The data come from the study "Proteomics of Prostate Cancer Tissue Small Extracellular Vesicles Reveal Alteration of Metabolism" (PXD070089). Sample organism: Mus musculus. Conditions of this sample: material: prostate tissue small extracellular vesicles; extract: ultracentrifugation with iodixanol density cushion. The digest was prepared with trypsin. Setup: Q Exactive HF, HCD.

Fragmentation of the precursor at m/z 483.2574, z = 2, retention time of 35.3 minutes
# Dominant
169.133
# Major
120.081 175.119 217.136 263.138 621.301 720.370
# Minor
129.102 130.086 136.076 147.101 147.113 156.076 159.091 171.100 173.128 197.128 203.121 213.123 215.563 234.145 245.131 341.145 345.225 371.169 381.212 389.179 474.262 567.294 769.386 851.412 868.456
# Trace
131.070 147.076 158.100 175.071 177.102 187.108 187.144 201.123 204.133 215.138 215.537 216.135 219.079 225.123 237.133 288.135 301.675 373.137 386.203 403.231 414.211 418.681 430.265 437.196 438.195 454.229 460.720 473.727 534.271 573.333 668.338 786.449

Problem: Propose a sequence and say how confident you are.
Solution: PVTTWFSK - very high, 99%

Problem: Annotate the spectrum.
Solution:
147.113	y1
234.145	y2
381.212	y3
567.294	y4
668.338	y5
769.386	y6
868.456	y7
197.128	b2
129.102	y1-H2O
130.086	y1-NH3
216.135	y2-H2O
169.133	a2
371.169	int(TTW-H2O)
389.179	int(TTW)
120.081	immonium F
159.091	immonium W

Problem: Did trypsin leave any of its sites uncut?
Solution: It has none.

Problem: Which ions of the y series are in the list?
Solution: y1, y2, y3, y4, y5, y6 and y7.

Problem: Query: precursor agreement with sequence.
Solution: Calc. m/z 483.2582, error -1.6 ppm.

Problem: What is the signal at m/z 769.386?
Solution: The ion at m/z 769.386 is y6, corresponding to the last 6 residues (TTWFSK), charge 1+.